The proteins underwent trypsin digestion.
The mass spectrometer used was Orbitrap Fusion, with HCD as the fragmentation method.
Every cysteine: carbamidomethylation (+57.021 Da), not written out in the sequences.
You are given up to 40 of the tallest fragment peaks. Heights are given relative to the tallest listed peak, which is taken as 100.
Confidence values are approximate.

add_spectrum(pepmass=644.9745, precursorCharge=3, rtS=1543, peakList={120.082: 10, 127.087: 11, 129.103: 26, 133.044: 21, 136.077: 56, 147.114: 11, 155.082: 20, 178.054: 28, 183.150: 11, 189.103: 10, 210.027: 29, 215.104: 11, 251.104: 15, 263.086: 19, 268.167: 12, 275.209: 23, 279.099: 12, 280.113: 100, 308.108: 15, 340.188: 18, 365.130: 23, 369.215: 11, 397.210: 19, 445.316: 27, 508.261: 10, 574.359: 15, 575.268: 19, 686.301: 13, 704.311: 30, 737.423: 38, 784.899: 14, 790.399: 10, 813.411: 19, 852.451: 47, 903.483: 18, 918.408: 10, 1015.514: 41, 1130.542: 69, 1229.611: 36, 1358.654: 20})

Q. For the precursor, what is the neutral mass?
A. 1931.902 Da = 3 × (m/z − 1.00728).

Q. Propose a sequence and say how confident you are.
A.
#1 CFGPLEVDYDYEGIKK | 99%

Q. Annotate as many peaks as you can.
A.
280.11  a2
1130.54  y9
136.08  imm Y
852.45  y7
1015.51  y8
737.42  y6
1229.61  y10
704.31  b6
445.32  y4
129.10  y1-H2O
365.13  b3
275.21  y2
133.04  a1
155.08  internal GP
1358.65  y11
575.27  b5
813.41  y14^2
397.21  internal GPLE
340.19  internal PLE
308.11  b2
574.36  y5
251.10  internal DY-CO
784.90  y13^2
686.30  b6-H2O
268.17  internal GPL
279.10  internal DY
147.11  y1
369.22  y6^2
215.10  internal VD
127.09  internal GP-CO
918.41  b8
120.08  imm F
508.26  y8^2

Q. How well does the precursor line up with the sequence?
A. Theoretical m/z = 644.9731, thus error = +2.1 ppm.